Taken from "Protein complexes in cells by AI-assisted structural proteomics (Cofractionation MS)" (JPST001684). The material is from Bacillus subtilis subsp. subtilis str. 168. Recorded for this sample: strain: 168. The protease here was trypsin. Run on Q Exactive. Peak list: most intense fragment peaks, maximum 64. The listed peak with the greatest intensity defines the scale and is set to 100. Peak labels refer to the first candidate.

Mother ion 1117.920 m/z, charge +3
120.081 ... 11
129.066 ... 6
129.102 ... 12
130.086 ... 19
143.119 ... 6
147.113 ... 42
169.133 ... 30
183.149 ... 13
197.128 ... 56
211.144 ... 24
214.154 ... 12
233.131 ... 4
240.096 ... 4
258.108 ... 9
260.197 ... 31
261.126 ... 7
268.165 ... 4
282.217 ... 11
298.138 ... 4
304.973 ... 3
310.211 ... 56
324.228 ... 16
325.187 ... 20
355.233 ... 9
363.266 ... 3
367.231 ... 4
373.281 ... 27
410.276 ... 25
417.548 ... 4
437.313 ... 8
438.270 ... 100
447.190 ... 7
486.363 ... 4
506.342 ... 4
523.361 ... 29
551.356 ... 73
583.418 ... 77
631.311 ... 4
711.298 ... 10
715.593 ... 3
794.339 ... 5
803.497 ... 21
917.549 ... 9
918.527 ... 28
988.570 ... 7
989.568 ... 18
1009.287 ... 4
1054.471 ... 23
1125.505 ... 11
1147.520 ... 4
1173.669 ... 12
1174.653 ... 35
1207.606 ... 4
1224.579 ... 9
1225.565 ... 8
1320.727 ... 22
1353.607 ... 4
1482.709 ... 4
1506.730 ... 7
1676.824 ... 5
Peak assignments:
m/z 120.081: imm. F
m/z 129.066: b2
m/z 129.102: y1-H2O
m/z 130.086: y1-NH3
m/z 147.113: y1
m/z 169.133: int PV-CO
m/z 183.149: int IP-CO
m/z 197.128: int PV
m/z 211.144: int IP
m/z 214.154: a3
m/z 240.096: int EQ-H2O
m/z 258.108: int EQ
m/z 260.197: y2
m/z 268.165: int GIP
m/z 298.138: int PAE
m/z 310.211: int IPV
m/z 324.228: int PII
m/z 367.231: int GIPV
m/z 373.281: y3
m/z 410.276: a5
m/z 437.313: int PIII
m/z 438.270: b5
m/z 486.363: y4
m/z 523.361: a6
m/z 551.356: b6
m/z 583.418: y5
m/z 803.497: y7
m/z 917.549: y8
m/z 988.570: y9
m/z 1173.669: y11
m/z 1320.727: y12
Leading candidate: AGIPVIPGSDGPAETLEAVEQFGQANGYPIIIK
Assignment confidence: 0.90
Next best: none close
Formula: C152H239N37O48
Explained intensity: 74%
Backbone bonds with an ion: 13 of 32
Order taken from the database: A1-G2, I3-V5, P7-Q21, G23-Q24, G27-Y28